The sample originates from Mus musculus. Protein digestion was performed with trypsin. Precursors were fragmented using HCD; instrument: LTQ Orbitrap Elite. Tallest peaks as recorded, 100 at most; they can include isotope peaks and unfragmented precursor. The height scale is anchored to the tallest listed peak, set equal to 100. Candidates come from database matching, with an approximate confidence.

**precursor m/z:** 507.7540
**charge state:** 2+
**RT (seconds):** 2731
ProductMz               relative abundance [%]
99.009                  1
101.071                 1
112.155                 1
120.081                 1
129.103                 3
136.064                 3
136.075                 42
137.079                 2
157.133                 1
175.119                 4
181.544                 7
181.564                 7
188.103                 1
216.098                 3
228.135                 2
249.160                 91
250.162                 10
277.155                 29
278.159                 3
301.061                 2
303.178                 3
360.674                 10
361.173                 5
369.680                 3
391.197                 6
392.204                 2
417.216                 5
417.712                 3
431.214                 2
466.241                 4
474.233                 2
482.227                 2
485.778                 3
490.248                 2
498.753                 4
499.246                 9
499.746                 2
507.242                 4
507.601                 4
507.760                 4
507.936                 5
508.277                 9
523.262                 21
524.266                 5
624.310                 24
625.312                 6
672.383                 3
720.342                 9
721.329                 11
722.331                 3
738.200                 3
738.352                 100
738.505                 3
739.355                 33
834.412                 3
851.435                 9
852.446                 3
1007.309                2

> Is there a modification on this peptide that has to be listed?
No, nothing to report.

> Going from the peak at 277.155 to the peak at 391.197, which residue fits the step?
The distance between the peaks is 114.042, which fits the residue mass of asparagine (N), 114.043.

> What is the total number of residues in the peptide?
8 amino acid residues.

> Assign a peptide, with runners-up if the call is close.
YLNTGYQR, 99%

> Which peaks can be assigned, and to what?
m/z 175.119: y1
m/z 303.178: y2
m/z 466.241: y3
m/z 523.262: y4
m/z 624.310: y5
m/z 738.352: y6
m/z 369.680: y6++
m/z 851.435: y7
m/z 277.155: b2
m/z 391.197: b3
m/z 720.342: y6-H2O
m/z 721.329: y6-NH3
m/z 360.674: y6-H2O++
m/z 834.412: y7-NH3
m/z 417.216: y7-H2O++
m/z 417.712: y7-NH3++
m/z 474.233: b4-H2O
m/z 249.160: a2
m/z 498.753: p-H2O++
m/z 499.246: p-NH3++
m/z 188.103: int(NT-CO)
m/z 216.098: int(NT)
m/z 228.135: int(LN)
m/z 101.071: immonium Q
m/z 136.075: immonium Y
m/z 137.079: immonium Y M+1
m/z 250.162: a2 M+1
m/z 278.159: b2 M+1
m/z 361.173: y6-H2O++ M+1
m/z 392.204: b3 M+1
m/z 499.746: p-NH3++ M+1
m/z 524.266: y4 M+1
m/z 625.312: y5 M+1
m/z 722.331: y6-NH3 M+1
m/z 739.355: y6 M+1
m/z 852.446: y7 M+1

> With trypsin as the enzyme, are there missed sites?
No site was missed.

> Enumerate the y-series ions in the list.
y1, y2, y3, y4, y5, y6 and y7.

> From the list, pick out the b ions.
b2 and b3.

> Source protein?
Alpha-2-macroglobulin-P (A2m, Q6GQT1), residues 1007 to 1014; the same sequence is also encoded elsewhere (other genes: 1).